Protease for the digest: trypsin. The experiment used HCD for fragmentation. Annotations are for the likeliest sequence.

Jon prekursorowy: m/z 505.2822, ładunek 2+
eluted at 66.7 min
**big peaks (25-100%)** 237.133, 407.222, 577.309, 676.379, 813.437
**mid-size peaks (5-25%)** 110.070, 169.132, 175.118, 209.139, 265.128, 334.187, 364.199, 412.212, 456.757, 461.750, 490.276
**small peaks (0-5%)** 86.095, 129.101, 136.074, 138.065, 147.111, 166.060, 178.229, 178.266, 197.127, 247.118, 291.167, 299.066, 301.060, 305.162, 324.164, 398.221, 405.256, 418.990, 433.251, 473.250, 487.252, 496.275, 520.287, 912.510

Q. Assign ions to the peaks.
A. 175.118 -> y1 +R | 490.276 -> y4 +PAF | 577.309 -> y5 +S | 676.379 -> y6 +V | 813.437 -> y7 +H | 407.222 -> y7++ | 912.510 -> y8 +V | 456.757 -> y8++ | 197.127 -> b2 +PV | 334.187 -> b3 +H | 433.251 -> b4 +V | 520.287 -> b5 +S | 305.162 -> y2-NH3 | 473.250 -> y4-NH3 | 398.221 -> y7-H2O++ | 169.132 -> a2 | 496.275 -> p-H2O++ | 209.139 -> int. VH-CO | 237.133 -> int. VH | 324.164 -> int. HVS | 110.070 -> imm H

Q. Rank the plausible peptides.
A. PVHVSPAFR, 0.99